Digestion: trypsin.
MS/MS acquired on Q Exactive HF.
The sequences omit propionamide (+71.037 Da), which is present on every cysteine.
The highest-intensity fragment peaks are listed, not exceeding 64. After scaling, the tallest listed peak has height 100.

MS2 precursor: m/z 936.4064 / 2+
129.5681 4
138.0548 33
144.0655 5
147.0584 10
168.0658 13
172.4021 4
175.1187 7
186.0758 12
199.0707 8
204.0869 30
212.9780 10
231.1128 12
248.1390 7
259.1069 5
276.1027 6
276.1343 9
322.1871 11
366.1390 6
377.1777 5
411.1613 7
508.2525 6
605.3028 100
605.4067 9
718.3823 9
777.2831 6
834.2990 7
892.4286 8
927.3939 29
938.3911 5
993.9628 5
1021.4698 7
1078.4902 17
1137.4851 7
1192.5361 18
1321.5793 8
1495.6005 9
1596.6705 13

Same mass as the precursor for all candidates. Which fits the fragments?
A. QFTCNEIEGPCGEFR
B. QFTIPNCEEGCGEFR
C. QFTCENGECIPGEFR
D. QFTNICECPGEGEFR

Selected: C, QFTCENGECIPGEFR. The number of matched b and y ions is 8 for A, 6 for B, 13 for C and 6 for D.

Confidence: confident
Identified fragments:
ion	m/z
y1	175.1187
a2	248.1390
b2-NH3	259.1069
b2	276.1343
y2	322.1871
b3	377.1777
y4	508.2525
y5	605.3028
y6	718.3823
b6-NH3	777.2831
b7-NH3	834.2990
y7	892.4286
precursor-H2O^2	927.3939
y8	1021.4698
y9	1078.4902
y10	1192.5361
y11	1321.5793
y13	1596.6705